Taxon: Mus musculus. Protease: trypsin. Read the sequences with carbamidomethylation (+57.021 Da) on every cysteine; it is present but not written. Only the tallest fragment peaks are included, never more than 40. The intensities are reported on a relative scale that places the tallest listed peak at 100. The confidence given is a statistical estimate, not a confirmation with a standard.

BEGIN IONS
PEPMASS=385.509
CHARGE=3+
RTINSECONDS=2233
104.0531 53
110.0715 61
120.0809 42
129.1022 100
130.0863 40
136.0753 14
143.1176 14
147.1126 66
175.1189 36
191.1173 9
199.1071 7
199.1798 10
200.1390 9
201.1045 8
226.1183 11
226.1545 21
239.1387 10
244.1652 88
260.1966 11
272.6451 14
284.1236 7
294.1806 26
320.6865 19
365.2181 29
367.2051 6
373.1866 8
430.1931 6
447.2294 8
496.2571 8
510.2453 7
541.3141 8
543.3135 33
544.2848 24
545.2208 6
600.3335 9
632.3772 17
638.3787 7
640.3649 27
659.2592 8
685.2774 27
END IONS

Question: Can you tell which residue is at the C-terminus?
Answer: K, lysine.

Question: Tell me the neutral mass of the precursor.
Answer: Neutral mass: 1153.505 Da; formula: (m/z − 1.00728) × 3.

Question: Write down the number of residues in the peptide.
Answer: 10 residues in total.

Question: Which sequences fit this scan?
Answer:
- AKDDDNMAFK [0.99]

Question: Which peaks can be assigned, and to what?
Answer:
* 104.0531 = immonium M
* 120.0809 = immonium F
* 129.1022 = y1-18
* 130.0863 = y1-17
* 147.1126 = y1
* 200.1390 = b2
* 294.1806 = y2
* 365.2181 = y3
* 430.1931 = b4
* 496.2571 = y4
* 545.2208 = b5
* 659.2592 = b6

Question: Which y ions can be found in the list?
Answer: y1, y2, y3 and y4.

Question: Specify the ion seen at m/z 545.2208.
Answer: Peak m/z 545.2208 -> b5: the first 5 residues (AKDDD), charge 1+.

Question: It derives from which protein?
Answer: Monocarboxylate transporter 10 (Slc16a10, Q3U9N9), residues 101 to 110.

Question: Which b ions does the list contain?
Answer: b2, b4, b5 and b6.